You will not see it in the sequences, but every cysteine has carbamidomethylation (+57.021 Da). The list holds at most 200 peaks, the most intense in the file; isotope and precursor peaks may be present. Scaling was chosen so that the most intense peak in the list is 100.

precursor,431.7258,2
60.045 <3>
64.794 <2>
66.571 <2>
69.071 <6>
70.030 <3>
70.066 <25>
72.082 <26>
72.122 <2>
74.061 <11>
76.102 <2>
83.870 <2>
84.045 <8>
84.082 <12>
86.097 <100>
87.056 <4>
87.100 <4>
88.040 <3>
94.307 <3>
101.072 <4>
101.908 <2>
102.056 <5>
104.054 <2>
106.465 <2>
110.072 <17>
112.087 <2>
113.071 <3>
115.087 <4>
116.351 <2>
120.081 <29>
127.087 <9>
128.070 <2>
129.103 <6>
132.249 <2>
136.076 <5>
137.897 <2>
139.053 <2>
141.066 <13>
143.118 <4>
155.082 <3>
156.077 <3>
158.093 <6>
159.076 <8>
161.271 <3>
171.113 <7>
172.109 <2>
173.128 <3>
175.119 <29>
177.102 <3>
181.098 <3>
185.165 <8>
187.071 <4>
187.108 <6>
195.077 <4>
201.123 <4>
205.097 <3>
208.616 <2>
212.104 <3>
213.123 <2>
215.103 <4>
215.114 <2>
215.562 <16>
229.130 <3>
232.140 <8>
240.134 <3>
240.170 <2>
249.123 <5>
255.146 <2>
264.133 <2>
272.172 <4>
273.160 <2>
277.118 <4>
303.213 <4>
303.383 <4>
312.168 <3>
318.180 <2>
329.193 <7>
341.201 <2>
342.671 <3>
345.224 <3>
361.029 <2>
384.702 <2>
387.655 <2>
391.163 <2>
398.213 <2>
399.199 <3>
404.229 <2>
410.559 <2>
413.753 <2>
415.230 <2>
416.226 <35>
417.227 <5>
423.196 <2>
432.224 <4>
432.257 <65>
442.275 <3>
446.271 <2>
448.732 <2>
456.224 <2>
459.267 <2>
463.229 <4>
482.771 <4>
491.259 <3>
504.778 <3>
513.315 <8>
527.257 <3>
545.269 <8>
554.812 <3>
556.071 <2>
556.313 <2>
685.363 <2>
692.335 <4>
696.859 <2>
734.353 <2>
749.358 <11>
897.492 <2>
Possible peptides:
1. IGFEPSGR, secure
Molecular formula: C38H59N11O12
Cleavages seen: 6 of 7
Organism: Methanococcus maripaludis
Neutral mass: 861.437 Da
Cleavage: one end was not made by the enzyme
Assigned peaks: 60.045 is imm(S); 70.066 is imm(P); 84.045 is imm(E-H2O); 86.097 is imm(L/I); 87.100 is imm(L/I) isotope; 102.056 is imm(E); 112.087 is imm(R-NH3); 120.081 is imm(F); 143.118 is a2; 158.093 is y1-NH3; 171.113 is b2; 175.119 is y1; 177.102 is int(GF-CO); 205.097 is int(GF); 208.616 is y4 2+; 215.114 is y2-NH3; 232.140 is y2; 249.123 is int(FE-CO); 264.133 is y5-H2O 2+; 277.118 is int(FE); 318.180 is b3; 398.213 is y4-H2O; 399.199 is y4-NH3; 416.226 is y4; 417.227 is y4 isotope; 527.257 is y5-H2O; 545.269 is y5; 692.335 is y6; 749.358 is y7

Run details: The sample was sourced from Methanococcus maripaludis. Cell pellets lysed in urea/thiourea, reduced with DTT, alkylated with iodoacetamide, trypsin digested, ZipTip C18 desalted; nanoLC on Acclaim PepMap C18 with label-free DDA on a Q Exactive HF via NanoMate. Recorded for this sample: strain: JJ (DSM 2067); genome: CP026606; material: cells; medium: McSe medium. The protein sample was treated with trypsin for digestion. MS2 fragmentation method: HCD.